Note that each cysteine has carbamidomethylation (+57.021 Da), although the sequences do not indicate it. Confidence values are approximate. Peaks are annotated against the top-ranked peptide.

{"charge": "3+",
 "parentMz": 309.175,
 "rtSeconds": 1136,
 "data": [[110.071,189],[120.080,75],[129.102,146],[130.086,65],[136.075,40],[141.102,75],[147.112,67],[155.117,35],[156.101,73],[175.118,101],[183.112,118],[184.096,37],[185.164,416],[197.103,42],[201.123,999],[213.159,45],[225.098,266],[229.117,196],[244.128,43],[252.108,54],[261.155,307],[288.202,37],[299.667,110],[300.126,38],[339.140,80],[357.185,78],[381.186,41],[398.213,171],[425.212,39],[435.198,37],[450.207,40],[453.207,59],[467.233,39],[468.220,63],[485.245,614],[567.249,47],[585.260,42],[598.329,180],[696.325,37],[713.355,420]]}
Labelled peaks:
* 147.11 = y1+
* 261.16 = y2+
* 398.21 = y3+
* 485.25 = y4+
* 598.33 = y5+
* 299.67 = y5++
* 713.36 = y6+
* 357.19 = y6++
* 213.16 = b2+
* 129.10 = y1-H2O+
* 130.09 = y1-NH3+
* 244.13 = y2-NH3+
* 381.19 = y3-NH3+
* 467.23 = y4-H2O+
* 468.22 = y4-NH3+
* 696.33 = y6-NH3+
* 185.16 = a2+
* 183.11 = IS-H2O internal
* 197.10 = SH-CO internal
* 201.12 = IS internal
* 225.10 = SH internal
* 229.12 = ID internal
* 252.11 = HN internal
* 339.14 = SHN internal
* 453.21 = DISH internal
* 110.07 = immonium H
Top candidate: VIDISHNK (fair); or VLDLSHNK (speculative)
Measured neutral mass: 924.503 Da

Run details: This sample is of Marchantia polymorpha origin. Sample conditions: run type: fraction series; material: thallus with rhizoids; pooled conditions: Tak-1, Tak-2, Mpfer-1, Mpmri-1; extract: strong cation exchange fractionation; fraction: SCX fraction 8. The enzyme used for digestion was trypsin. MS2 spectra: HCD, acquired on Q Exactive Plus.